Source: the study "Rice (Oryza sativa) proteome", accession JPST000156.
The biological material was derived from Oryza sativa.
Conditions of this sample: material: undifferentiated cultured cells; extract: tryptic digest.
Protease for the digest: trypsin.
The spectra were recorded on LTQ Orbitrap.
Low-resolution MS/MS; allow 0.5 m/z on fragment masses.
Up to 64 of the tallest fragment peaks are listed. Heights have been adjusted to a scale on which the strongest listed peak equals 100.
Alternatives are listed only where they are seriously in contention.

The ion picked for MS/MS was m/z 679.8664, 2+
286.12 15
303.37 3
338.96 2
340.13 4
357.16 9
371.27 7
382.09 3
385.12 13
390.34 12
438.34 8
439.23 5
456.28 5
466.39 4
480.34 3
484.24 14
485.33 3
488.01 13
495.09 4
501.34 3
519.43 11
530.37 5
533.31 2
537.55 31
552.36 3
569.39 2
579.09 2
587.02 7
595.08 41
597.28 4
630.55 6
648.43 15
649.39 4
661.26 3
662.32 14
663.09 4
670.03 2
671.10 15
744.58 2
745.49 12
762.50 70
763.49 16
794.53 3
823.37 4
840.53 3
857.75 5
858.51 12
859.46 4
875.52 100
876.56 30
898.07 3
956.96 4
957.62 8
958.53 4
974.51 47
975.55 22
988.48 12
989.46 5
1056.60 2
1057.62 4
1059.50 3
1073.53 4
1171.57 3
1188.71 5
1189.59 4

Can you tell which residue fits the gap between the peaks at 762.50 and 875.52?
They sit 113.02 apart, and that matches leucine or isoleucine (L/I) (residue mass 113.08).

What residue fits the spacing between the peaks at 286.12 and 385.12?
The distance between the peaks is 99.00, which fits the residue mass of valine (V), 99.07.

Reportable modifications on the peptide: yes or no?
No.

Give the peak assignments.
875.52 is y7; 762.50 is y6; 974.51 is y8; 595.08 is y10++; 537.55 is y9++; 876.56 is y7 isotope; 975.55 is y8 isotope; 763.49 is y6 isotope; 671.10 is prec-H2O++; 648.43 is y5; 286.12 is b3; 484.24 is b5; 488.01 is y8++; 385.12 is b4; 390.34 is y3; 745.49 is y6-NH3; 858.51 is y7-NH3; 519.43 is y4; 357.16 is a4; 438.34 is y7++; 957.62 is y8-NH3; 456.28 is a5; 1188.71 is y10; 859.46 is y7-NH3 isotope; 958.53 is y8-NH3 isotope; 649.39 is y5 isotope; 466.39 is b5-H2O; 1189.59 is y10 isotope; 1073.53 is y9; 597.28 is b6; 840.53 is b8; 501.34 is y4-H2O; 485.33 is b5 isotope; 1171.57 is y10-NH3; 303.37 is y2; 569.39 is a6

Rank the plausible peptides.
GIDVVLNEESKR
Match confidence: firm, 99%

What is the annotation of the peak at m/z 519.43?
The ion y4 accounts for m/z 519.43: the last 4 residues (ESKR), charge 1+.

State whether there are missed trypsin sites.
Yes; the enzyme missed 1, after K11.

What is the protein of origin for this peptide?
Heat shock protein Hsp70 (Os05g0181000, B9FI09), residues 22 to 33 (other genes whose proteins hold it: 1).